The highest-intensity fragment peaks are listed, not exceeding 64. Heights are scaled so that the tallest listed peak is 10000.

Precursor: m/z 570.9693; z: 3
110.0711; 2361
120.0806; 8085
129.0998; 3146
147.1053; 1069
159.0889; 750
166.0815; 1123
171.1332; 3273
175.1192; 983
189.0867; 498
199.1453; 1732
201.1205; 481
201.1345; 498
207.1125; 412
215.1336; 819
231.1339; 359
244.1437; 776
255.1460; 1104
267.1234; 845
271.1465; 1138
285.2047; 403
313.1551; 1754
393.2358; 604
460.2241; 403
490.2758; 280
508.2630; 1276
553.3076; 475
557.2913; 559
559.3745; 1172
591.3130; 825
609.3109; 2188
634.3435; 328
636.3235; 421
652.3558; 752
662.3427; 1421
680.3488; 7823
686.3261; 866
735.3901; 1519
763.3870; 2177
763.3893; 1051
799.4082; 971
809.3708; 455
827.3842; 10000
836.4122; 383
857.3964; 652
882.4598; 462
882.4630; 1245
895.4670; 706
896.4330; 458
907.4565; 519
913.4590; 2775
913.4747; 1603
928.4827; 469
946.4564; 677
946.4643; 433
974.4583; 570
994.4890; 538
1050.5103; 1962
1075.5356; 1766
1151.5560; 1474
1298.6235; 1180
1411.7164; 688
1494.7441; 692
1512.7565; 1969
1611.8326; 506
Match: VVTLFTHNLESSHAR - 99%
Elemental formula: C75H119N23O23 | Precursor error: +0.7 ppm | Share of listed intensity explained: 31% | Cleavages seen: 10 of 14 | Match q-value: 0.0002 | Observed mass: 1709.886 Da | Stretches of unproven order: E10-A14
Marked peaks:
110.0711 immonium H
120.0806 immonium F
175.1192 y1
199.1453 b2
686.3261 y6
799.4082 y7
895.4670 b8-NH3
896.4330 y8-NH3
913.4590 y8
1050.5103 y9
1151.5560 y10
1298.6235 y11
1411.7164 y12
1494.7441 y13-H2O
1512.7565 y13
1611.8326 y14

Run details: Digestion: trypsin.